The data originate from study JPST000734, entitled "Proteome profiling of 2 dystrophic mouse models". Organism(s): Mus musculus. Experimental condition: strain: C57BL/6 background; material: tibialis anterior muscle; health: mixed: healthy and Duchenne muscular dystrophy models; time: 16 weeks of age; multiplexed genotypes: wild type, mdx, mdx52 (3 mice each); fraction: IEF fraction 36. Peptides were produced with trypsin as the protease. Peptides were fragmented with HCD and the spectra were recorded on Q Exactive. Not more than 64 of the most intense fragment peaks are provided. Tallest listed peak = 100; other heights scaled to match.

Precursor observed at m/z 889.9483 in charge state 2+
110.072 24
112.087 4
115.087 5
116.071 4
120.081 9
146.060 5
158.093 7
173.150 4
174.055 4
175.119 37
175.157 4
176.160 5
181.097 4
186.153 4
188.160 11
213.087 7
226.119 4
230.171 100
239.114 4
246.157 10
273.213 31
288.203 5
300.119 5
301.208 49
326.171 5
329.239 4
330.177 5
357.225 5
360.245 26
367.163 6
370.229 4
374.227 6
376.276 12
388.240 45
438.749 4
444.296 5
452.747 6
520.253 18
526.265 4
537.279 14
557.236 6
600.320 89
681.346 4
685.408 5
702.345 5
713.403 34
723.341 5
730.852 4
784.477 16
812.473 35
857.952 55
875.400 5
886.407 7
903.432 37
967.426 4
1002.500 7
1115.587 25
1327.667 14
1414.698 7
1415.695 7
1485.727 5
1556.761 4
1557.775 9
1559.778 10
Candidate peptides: {"(+229.16)-ASPDLVPM(+15.99)GEW(+3.99)TAR": "fairly confident, 85%", "(+229.16)-ASPDLVP(+15.99)MGEW(+3.99)TAR": "doubtful, 5%"}
The peaks do not settle the modification site.
Formula: C74[13C]4H124N19[15N]O25S; Cleavages seen: 9 of 13; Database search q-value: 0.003; Taxon: Mus musculus; Neutral mass: 1777.882 Da; Order taken from the database: P3-D4, P7-M8, G9-E10, W11-T12
Annotated peaks under the best match:
mz,ion
112.087,imm(R-NH3)
158.093,y1-NH3
175.119,y1
213.087,int PD
230.171,intact tag
246.157,y2
273.213,a1
300.119,int SPD
301.208,b1
326.171,int PDL
330.177,y3-NH3
360.245,a2
370.229,b2-H2O
388.240,b2
520.253,y4-NH3
537.279,y4
600.320,b4
685.408,a5
713.403,b5
723.341,y6
730.852,y13-H2O 2+
784.477,a6
812.473,b6
857.952,p-CH4SO 2+
903.432,y8-CH4SO
967.426,y8
1002.500,y9-CH4SO
1115.587,y10-CH4SO
1327.667,y12-CH4SO
1414.698,b11-H2O
1415.695,b11-H2O M+1